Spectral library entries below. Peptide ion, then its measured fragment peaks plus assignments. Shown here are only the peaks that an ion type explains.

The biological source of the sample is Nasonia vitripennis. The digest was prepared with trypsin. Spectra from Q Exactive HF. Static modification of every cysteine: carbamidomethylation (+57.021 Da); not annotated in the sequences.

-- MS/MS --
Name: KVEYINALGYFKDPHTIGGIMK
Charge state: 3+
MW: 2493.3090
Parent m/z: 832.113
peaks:
{228.170, 122} b2
{235.118, 117} int PH
{278.152, 180} y2
{468.259, 150} y9-H2O²⁺
{477.264, 446} y9²⁺
{505.279, 224} y5
{719.416, 252} y7
{771.403, 307} b13²⁺
{818.443, 131} b7
{826.438, 174} parent-NH3³⁺
{874.458, 150} y16²⁺
{931.497, 323} y17²⁺
{953.522, 999} y9
{988.024, 154} y18²⁺
{988.530, 370} b9
{1068.549, 223} y10
{1069.556, 292} y19²⁺
{1125.567, 134} y20-NH3²⁺
{1134.082, 364} y20²⁺
{1151.620, 144} b10
{1183.615, 169} y21²⁺
{1196.640, 152} y11
{1541.804, 293} b13
{1563.778, 149} y14
Confidence: 99%

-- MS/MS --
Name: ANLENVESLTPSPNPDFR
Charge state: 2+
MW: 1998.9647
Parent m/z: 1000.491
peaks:
{175.119, 114} y1
{299.168, 145} b3
{322.186, 401} y2
{327.126, 100} int NPD
{534.262, 125} y4
{745.355, 101} y6
{929.445, 999} y8
{1030.490, 485} y9
{1143.564, 150} y10
{1230.607, 368} y11
{1359.640, 425} y12
{1554.736, 117} y14-H2O
Confidence: 99%

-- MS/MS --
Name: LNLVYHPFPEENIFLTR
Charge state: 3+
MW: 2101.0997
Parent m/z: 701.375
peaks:
{175.119, 283} y1
{200.139, 233} a2
{211.108, 183} b2-NH3
{228.134, 812} b2
{276.169, 679} y2
{341.217, 217} b3
{371.243, 168} y3-H2O
{389.254, 640} y3
{400.197, 245} int VYH
{497.248, 144} int VYHP
{536.320, 741} y4
{559.792, 144} y9²⁺
{560.298, 144} y9²⁺ M+1
{750.382, 214} y12²⁺
{763.435, 155} y6
{881.447, 152} y14²⁺
{892.475, 169} y7
{937.988, 165} y15²⁺
{938.484, 214} y15²⁺ M+1
{1118.584, 495} y9
{1362.702, 999} y11
Confidence: 99%